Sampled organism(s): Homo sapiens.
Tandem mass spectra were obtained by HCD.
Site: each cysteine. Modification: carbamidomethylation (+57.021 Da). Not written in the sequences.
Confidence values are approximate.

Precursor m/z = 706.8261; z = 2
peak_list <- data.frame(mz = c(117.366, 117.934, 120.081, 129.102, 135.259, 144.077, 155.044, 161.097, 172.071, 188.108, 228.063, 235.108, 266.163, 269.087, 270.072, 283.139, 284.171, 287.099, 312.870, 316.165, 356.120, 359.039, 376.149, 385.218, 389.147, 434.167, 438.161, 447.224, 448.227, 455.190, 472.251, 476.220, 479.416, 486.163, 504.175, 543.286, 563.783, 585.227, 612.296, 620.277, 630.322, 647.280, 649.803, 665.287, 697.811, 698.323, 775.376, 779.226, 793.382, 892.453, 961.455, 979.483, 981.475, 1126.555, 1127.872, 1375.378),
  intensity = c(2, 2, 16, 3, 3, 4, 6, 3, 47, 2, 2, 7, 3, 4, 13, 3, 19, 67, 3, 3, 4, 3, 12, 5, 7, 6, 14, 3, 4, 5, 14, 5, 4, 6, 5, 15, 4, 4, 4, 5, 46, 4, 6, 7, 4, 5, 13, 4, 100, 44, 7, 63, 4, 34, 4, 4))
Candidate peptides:
1. NGDFSVYSASTHK 99%
PTMs: none
Chemical formula: C61H89N17O22
Calculated monoisotopic mass: 1411.6368 Da
Mass error: +0.6 ppm
Share of listed intensity explained: 79%
Bond coverage: 11 of 12
Taxon: Homo sapiens
Peak identities: 120.081 immonium F, 129.102 y1-H2O+, 144.077 a2+, 155.044 b2-NH3+, 172.071 b2+, 235.108 FS internal, 266.163 y2-H2O+, 269.087 b3-H2O+, 270.072 b3-NH3+, 284.171 y2+, 287.099 b3+, 385.218 y3+, 434.167 b4+, 472.251 y4+, 504.175 b5-NH3+, 543.286 y5+, 563.783 y10++, 630.322 y6+, 649.803 y12++, 775.376 y7-H2O+, 793.382 y7+, 892.453 y8+, 979.483 y9+, 1126.555 y10+